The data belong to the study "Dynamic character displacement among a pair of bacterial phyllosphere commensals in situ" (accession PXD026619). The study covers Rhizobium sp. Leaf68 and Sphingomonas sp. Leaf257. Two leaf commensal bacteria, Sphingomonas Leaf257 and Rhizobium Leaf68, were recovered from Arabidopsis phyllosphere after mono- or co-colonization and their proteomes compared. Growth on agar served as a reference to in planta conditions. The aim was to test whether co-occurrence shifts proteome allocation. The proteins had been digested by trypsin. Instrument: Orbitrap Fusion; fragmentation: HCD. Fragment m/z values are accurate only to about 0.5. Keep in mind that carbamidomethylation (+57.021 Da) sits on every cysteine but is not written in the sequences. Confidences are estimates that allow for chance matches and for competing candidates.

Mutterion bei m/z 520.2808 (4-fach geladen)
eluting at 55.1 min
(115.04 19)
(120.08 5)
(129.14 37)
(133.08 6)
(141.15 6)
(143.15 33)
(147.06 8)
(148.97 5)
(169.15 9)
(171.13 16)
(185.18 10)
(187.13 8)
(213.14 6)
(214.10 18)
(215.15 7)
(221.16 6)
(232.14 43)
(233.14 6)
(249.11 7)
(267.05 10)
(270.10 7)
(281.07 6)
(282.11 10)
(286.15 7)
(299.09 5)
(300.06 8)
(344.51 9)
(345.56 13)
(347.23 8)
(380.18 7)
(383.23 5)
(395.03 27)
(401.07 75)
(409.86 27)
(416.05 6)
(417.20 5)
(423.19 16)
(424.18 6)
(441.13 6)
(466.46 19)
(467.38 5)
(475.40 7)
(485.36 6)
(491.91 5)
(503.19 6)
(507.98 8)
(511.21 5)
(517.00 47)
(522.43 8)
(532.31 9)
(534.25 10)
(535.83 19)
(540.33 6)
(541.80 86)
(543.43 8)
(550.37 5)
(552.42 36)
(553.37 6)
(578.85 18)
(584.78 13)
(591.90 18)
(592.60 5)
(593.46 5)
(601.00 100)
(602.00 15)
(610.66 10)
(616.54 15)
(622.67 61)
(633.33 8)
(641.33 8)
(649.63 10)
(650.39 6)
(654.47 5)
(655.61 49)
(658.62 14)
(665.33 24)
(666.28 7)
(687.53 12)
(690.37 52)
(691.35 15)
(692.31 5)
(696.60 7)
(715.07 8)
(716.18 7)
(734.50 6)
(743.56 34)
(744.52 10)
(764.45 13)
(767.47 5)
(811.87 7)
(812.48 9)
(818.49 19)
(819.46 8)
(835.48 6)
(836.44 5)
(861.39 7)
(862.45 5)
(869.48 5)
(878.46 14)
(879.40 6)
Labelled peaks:
115.04	b1
214.10	b2
232.14	y2
347.23	y3
401.07	y12³⁺
409.86	y8²⁺
466.46	y9²⁺
517.00	y10²⁺
532.31	y5
541.80	y16³⁺
552.42	y11²⁺
601.00	y12²⁺
622.67	y18³⁺
633.33	y6
655.61	y19³⁺
658.62	y13²⁺
690.37	y7
691.35	y7 13C
715.07	y14²⁺
743.56	y15²⁺
818.49	y8
819.46	y8 13C
878.46	b8
879.40	b8 13C
Call: [Carbamyl]-AVLEHGLDPATIKGTGKDGR (tentative)
Measured neutral mass: 2077.094 Da